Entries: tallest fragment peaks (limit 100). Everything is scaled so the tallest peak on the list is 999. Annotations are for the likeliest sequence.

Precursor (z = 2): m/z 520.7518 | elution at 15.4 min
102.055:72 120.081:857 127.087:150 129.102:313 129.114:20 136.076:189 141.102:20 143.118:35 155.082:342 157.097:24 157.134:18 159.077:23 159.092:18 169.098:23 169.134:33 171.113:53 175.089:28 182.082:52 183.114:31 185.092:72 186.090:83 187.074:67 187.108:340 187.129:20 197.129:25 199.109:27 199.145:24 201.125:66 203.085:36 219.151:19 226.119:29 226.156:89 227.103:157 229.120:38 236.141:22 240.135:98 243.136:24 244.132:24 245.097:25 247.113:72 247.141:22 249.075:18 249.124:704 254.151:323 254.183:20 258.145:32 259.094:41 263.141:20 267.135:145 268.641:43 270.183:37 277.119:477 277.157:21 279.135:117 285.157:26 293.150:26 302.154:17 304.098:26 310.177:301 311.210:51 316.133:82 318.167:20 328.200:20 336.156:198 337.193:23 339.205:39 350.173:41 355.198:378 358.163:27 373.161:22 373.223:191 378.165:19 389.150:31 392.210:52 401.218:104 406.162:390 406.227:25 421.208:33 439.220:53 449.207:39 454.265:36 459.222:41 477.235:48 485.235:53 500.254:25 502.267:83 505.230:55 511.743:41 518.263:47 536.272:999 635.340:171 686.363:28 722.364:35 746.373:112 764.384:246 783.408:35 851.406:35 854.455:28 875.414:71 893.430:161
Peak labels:
| m/z | ion |
|---|---|
| 102.055 | immonium E |
| 120.081 | immonium F |
| 136.076 | immonium Y |
| 169.134 | int. VP-CO |
| 182.082 | y1 |
| 197.129 | int. VP |
| 199.109 | int. PE-CO |
| 201.125 | int. EV-CO |
| 227.103 | int. PE |
| 229.120 | int. EV |
| 240.135 | int. EK-H2O |
| 249.124 | a2 |
| 258.145 | int. EK |
| 259.094 | int. EE |
| 268.641 | y4(2+) |
| 277.119 | b2 |
| 293.150 | y2-NH3 |
| 310.177 | y2 |
| 355.198 | int. PEK |
| 358.163 | int. EEV |
| 378.165 | a3 |
| 406.162 | b3 |
| 421.208 | y3-H2O |
| 439.220 | y3 |
| 454.265 | int. VPEK |
| 477.235 | a4 |
| 505.230 | b4 |
| 511.743 | parent-H2O(2+) |
| 518.263 | y4-H2O |
| 536.272 | y4 |
| 635.340 | y5 |
| 746.373 | y6-H2O |
| 764.384 | y6 |
| 875.414 | y7-H2O |
| 893.430 | y7 |
Putative peptide: FEEVPEKY
Match confidence: 99%
Close rivals: nothing close
PTMs: none
Calculated monoisotopic mass: 1039.4862 Da
Explained intensity: 60%
Bonds covered: 7 of 7
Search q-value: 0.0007
Measured neutral mass: 1039.489 Da
Peptide ends: one end was not made by the enzyme

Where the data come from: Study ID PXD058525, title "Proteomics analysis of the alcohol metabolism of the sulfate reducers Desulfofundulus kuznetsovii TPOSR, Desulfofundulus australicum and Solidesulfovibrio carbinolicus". Sample details: organism: Desulfofundulus kuznetsovii; strain: TPOSR; material: cells; genotype: wild type; treatment: electron donor: butanol; dose: 5 mM; medium: sulfate basal medium with cobalt and vitamin B12; time: mid-exponential phase; setting: 55 °C. Digestion enzyme: trypsin. These are HCD spectra acquired on Orbitrap Exploris 480.